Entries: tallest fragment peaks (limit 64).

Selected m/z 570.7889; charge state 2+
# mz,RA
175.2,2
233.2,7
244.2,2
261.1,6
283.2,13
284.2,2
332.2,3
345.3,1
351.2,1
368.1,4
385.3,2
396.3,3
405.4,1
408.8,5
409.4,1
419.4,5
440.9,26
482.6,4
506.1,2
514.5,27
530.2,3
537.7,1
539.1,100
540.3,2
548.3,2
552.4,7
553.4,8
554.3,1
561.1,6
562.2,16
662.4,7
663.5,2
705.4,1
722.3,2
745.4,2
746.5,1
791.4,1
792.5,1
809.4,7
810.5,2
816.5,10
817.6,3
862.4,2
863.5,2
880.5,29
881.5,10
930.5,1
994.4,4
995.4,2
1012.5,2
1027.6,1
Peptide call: IFAM(+15.99)NESGKK
Certainty: 0.99
Precursor mass error: -1.1 ppm
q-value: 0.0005
Annotated peaks: 419.4 -> y4 | 548.3 -> y5 | 662.4 -> y6 | 880.5 -> y8 | 440.9 -> y8^2 | 514.5 -> y9^2 | 261.1 -> b2 | 722.3 -> b6 | 994.4 -> b9 | 530.2 -> y5-H2O | 863.5 -> y8-NH3 | 233.2 -> a2 | 562.2 -> prec-H2O^2 | 663.5 -> y6+i | 881.5 -> y8+i | 995.4 -> b9+i

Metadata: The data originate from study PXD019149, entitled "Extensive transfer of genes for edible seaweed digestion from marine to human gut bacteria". Source organism: Bacteroides thetaiotaomicron. Bacteroides thetaiotaomicron strain 3731 was grown on seaweed-derived carrageenan or galactose as the sole carbon source, in triplicate. Soluble, secreted and membrane proteomes were enriched and analysed by LC-MS/MS to find proteins used in seaweed polysaccharide degradation. Cells harvested in mid-exponential phase; soluble proteome by sonication, then SDS-PAGE with 10 gel slices and trypsin digestion; nano-UPLC C18 reversed-phase on LTQ-Orbitrap. The digestion used trypsin. Recorded with CID fragmentation (instrument: LTQ Orbitrap Classic). Fragment tolerance: 0.5 m/z.